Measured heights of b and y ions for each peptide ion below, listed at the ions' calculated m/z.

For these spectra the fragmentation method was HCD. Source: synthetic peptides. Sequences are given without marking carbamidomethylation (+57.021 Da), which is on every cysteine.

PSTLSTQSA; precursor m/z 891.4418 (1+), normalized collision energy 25
(185.092 30) = b2 | (286.140 270) = b3 | (305.146 120) = y3 | (399.224 579) = b4 | (406.193 110) = y4 |
(486.256 569) = b5 | (493.225 250) = y5 | (587.304 280) = b6 | (606.309 160) = y6 | (707.357 190) = y7 |
(715.362 999) = b7 | (794.389 60) = y8 | (802.394 589) = b8

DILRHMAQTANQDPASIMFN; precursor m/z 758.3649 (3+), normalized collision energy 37
(133.061 999) = y1 | (229.118 330) = b2 | (280.129 460) = y2 | (483.253 110) = b8++ | (498.303 120) = b4 |
(533.777 110) = b9++ | (569.295 140) = b10++ | (626.317 330) = b11++ | (635.362 210) = b5 | (690.346 180) = b12++ |
(747.860 909) = b13++ | (766.403 160) = b6 | (831.904 140) = b15++ | (837.440 220) = b7 | (965.499 200) = b8 |
(1022.461 100) = y9 | (1251.626 90) = b11

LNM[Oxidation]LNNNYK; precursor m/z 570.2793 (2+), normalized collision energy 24
(147.113 190) = y1 | (228.134 619) = b2 | (310.176 160) = y2 | (375.170 390) = b3 | (424.219 130) = y3 |
(456.716 500) = y7++ | (488.254 90) = b4 | (513.737 999) = y8++ | (602.297 50) = b5 | (652.305 749) = y5 |
(716.340 20) = b6 | (765.389 749) = y6 | (830.383 50) = b7 | (912.424 839) = y7 | (993.446 40) = b8 |
(1026.467 210) = y8

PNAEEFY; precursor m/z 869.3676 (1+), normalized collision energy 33
(182.081 160) = y1 | (212.103 999) = b2 | (283.140 909) = b3 | (329.150 140) = y2 | (412.183 609) = b4 |
(541.225 430) = b5 | (688.294 150) = b6

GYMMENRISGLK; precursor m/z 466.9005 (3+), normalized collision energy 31
(147.113 200) = y1 | (221.092 150) = b2 | (260.197 30) = y2 | (317.218 40) = y3 | (352.133 20) = b3 |
(394.243 90) = y7++ | (404.250 50) = y4 | (458.764 150) = y8++ | (517.334 20) = y5 | (524.284 599) = y9++ |
(589.805 999) = y10++ | (787.478 40) = y7 | (916.521 90) = y8 | (1047.562 40) = y9